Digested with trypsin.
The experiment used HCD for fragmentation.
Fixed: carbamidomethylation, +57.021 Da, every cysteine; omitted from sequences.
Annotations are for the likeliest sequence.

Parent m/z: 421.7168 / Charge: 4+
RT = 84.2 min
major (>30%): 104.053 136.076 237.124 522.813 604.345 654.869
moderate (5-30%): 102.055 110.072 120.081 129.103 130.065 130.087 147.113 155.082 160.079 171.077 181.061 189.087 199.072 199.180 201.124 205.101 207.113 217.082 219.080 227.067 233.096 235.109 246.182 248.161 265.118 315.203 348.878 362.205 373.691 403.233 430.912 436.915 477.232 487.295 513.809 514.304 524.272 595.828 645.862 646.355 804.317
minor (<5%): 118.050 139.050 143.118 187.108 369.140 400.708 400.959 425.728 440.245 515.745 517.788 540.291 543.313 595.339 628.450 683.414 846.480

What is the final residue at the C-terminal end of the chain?
Lysine (K)

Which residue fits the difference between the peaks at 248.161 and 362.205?
That is a gap of 114.044, so it matches asparagine (N) (residue mass 114.043).

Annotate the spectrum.
* 147.113 = y1
* 248.161 = y2
* 362.205 = y3
* 477.232 = y4
* 487.295 = y8++
* 522.813 = y9++
* 348.878 = y9+++
* 604.345 = y10++
* 403.233 = y10+++
* 654.869 = y11++
* 436.915 = y11+++
* 129.103 = y1-H2O
* 130.087 = y1-NH3
* 513.809 = y9-H2O++
* 514.304 = y9-NH3++
* 595.339 = y10-H2O++
* 595.828 = y10-NH3++
* 645.862 = y11-H2O++
* 646.355 = y11-NH3++
* 227.067 = b2-H2O
* 102.055 = a1
* 217.082 = a2
* 205.101 = internal MT-CO
* 207.113 = internal YA-CO
* 233.096 = internal MT
* 235.109 = internal YA
* 237.124 = internal TY-CO
* 265.118 = internal TY
* 104.053 = Imm-M
* 136.076 = Imm-Y

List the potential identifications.
EDMTYAVRKLDNTK - 99%

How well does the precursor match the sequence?
Calc. m/z 421.7147, error +4.9 ppm.

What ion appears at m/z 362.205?
The peak at m/z 362.205 comes from y3, that is, the last 3 residues (NTK), charge 1+.

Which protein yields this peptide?
Serine/arginine-rich splicing factor 1 (SRSF1, Q07955), residues 166 to 179.